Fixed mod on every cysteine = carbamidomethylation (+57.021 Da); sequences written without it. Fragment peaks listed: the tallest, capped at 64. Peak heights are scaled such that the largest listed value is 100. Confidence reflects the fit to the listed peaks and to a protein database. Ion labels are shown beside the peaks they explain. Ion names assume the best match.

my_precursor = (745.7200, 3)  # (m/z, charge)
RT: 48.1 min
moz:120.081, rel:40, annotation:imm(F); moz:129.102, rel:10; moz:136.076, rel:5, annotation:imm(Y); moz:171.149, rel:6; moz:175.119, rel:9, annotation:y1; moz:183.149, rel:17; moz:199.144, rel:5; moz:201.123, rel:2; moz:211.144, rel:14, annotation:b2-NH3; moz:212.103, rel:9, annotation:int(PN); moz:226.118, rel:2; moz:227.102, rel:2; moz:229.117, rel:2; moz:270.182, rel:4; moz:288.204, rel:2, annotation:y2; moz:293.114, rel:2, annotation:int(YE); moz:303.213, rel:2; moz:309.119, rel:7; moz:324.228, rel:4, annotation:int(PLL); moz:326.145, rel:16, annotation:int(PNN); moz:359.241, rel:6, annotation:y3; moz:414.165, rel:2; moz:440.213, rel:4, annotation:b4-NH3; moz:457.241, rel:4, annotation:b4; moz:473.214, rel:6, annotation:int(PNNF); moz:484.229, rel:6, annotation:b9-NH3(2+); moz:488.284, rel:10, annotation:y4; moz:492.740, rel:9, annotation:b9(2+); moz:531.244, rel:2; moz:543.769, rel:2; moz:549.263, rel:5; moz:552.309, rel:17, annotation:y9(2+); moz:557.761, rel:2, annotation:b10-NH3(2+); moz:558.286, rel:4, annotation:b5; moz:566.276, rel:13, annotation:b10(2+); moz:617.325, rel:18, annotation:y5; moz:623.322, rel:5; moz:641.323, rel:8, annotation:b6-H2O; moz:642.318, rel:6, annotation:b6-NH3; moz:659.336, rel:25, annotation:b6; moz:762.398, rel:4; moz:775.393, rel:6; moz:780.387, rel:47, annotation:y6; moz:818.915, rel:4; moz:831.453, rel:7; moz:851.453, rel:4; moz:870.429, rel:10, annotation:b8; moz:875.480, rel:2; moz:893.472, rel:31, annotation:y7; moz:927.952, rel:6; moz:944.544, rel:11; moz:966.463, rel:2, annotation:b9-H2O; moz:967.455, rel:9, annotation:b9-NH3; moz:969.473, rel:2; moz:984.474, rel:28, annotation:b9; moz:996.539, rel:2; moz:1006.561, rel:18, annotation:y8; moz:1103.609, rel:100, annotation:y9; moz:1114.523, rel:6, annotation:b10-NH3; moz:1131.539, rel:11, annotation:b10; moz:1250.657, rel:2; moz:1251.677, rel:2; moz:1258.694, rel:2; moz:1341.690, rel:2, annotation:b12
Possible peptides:
#1 KVNDTTPNNFPLLYEEALR as its M+1 isotope	0.90
PTMs: none
Share of listed intensity explained: 80%
Bonds covered: 14 of 18
Source protein: Melanoma-associated antigen B4 (MAGEB4, O15481)
Protein's organism: Homo sapiens
Measured neutral mass: 2234.138 Da (M+1 peak)

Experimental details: Derived from Homo sapiens. Spectra were acquired by HCD fragmentation.